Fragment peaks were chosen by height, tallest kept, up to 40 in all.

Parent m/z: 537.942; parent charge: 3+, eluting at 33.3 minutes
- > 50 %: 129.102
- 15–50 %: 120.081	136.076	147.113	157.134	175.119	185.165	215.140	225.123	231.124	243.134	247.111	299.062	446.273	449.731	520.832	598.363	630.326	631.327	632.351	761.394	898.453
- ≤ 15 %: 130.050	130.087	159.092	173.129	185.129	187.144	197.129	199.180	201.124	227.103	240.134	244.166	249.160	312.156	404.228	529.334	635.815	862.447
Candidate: [+42.0106]-SLVDEKHEWSALR
Confidence in the match: near certain
Modified residues: acetylation on the N-terminus
Formula: C71H110N20O23
Cleavages seen: 8 of 12
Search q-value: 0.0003
Peak identities: 175.119 y1, 446.273 y4, 632.351 y5, 761.394 y6, 898.453 y7, 449.731 y7^2, 635.815 y10^2, 130.050 b1, 243.134 b2, 225.123 b2-18, 215.140 a2, 159.092 immonium W

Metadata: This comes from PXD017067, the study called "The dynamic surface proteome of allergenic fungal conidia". The sample: organism: Alternaria alternata; material: resting conidia. The proteins underwent trypsin digestion. Acquisition instrument: Q Exactive.